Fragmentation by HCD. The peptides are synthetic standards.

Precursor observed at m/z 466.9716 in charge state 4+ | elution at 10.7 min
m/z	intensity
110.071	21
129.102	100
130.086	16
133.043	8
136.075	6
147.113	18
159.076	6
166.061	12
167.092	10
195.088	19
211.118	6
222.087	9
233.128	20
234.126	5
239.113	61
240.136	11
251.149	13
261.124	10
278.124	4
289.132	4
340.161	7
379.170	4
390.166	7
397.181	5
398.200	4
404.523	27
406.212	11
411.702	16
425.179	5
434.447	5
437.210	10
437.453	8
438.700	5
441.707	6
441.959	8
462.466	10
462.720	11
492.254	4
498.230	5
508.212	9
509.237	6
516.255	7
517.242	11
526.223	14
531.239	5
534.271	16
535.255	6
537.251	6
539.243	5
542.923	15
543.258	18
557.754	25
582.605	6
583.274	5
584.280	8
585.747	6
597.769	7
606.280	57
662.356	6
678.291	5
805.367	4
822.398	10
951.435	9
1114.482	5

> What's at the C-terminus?
The residue is lysine (K).

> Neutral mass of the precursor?
In daltons, 1863.857, from (m/z − 1.00728) × 4.

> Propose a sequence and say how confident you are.
THTGEKPYEC[+57.0215]KQC[+57.0215]VK - confident

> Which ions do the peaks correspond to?
y1-H2O 129.102
b2 239.113
y9++ 606.280
y9+++ 404.523
y8++ 557.754
H immonium 110.071
internal-PY-CO 233.128
y13+++ M+1 543.258
y1 147.113
y1-NH3 130.086
y6++ 411.702
y4 534.271
y13+++ 542.923
b5 526.223
y3 406.212
y4-NH3 517.242
prec-NH3++++ 462.720
y6 822.398
prec-H2O++++ 462.466
internal-PY 261.124
y7 951.435
b5-H2O 508.212
C(cam) immonium 133.043
y14++++ M+1 441.959
internal-PYE 390.166
b3 340.161
y9-NH3++ 597.769
internal-TG 159.076
y12+++ 509.237
y14++++ 441.707
a2 211.118
Y immonium 136.075
y5 662.356
a5 498.230
b4 397.181
internal-PYEC[+57.0215]K 678.291
internal-HTGE 425.179
b4-H2O 379.170
internal-C[+57.0215]K 289.132
y6-NH3 805.367